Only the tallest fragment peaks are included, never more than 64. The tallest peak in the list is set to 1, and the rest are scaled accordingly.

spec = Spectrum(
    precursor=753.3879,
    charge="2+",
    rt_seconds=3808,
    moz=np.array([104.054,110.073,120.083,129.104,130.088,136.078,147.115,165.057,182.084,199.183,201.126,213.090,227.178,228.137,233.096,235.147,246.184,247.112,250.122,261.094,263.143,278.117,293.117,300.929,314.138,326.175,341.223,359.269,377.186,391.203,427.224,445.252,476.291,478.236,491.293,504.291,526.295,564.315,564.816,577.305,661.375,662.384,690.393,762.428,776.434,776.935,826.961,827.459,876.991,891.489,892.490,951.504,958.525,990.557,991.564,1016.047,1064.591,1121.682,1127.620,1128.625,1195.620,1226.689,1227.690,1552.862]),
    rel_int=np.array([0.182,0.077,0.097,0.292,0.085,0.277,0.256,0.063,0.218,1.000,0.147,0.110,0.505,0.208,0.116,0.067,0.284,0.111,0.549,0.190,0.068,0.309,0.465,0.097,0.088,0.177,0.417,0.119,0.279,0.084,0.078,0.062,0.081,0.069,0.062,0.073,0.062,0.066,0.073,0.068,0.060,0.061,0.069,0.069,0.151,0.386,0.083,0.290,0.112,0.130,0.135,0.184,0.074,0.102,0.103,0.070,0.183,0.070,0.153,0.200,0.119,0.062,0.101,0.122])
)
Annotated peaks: y2-H2O = 293.117; immonium Y = 136.078; y1 = 182.084; b8 = 951.504; b9 = 1064.591; immonium M = 104.054; immonium F = 120.083; b6 = 690.393; b5 = 577.305; b4-NH3 = 445.252
Possible peptides:
1. IKGYDIFNLMEY (prob. 90%)
Monoisotopic mass: 1504.7272 Da
Backbone bonds with an ion: 5 of 11
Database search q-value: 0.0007
Taxon: Carnobacterium maltaromaticum
Observed mass: 1504.761 Da
Stretches of unproven order: I1-D5, F7-N8, M10-E11

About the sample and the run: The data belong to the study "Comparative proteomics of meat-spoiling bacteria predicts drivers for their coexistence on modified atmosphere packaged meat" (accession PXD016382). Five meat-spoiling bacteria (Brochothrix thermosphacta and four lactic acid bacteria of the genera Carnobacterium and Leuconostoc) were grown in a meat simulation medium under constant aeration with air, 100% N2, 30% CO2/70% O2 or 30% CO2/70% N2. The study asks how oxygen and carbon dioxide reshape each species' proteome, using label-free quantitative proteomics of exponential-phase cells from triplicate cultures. Experimental condition: material: bacterial cells; medium: meat simulation medium; time: exponential growth phase. Proteins were proteolysed with trypsin. Instrument: Q Exactive HF-X (fragmentation by HCD).